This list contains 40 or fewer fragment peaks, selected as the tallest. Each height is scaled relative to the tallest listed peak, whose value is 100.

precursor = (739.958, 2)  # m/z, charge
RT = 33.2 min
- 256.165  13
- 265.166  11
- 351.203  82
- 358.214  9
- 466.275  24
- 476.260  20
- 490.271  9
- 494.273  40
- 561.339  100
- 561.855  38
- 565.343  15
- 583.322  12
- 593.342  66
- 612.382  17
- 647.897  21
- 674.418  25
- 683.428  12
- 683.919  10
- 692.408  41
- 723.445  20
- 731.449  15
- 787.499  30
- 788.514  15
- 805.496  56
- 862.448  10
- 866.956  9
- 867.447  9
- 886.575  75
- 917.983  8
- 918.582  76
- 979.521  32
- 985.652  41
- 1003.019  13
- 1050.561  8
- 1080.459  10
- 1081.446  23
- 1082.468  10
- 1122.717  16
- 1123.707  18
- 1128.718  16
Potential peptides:
* LAATHVVIIPIFGK [secure]
PTMs: none; Intensity explained: 79%; Bonds covered: 10 of 13; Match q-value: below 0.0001; Source protein: Proline--tRNA ligase (proS, Q1CXV1); Protein's organism: Myxococcus xanthus; Order not shown by the fragments: P10-I11, F12-K14
Identified fragments: 351.203 -> y3, 561.339 -> y5, 674.418 -> y6, 787.499 -> y7, 886.575 -> y8, 985.652 -> y9, 1122.717 -> y10, 561.855 -> y10++, 612.382 -> y11++, 647.897 -> y12++, 683.428 -> y13++, 256.165 -> b3, 494.273 -> b5, 593.342 -> b6, 692.408 -> b7, 805.496 -> b8, 918.582 -> b9, 1128.718 -> b11, 476.260 -> b5-H2O, 466.275 -> a5, 565.343 -> a6, 731.449 -> precursor-NH3++, 358.214 -> PIF internal

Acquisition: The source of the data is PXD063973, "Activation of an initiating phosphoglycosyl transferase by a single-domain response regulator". Sample from Myxococcus xanthus DK 1622. Sample conditions: strain: DK1622 background; material: cells. Proteolytic enzyme: trypsin. Fragmentation: HCD; instrument: Orbitrap Exploris 480.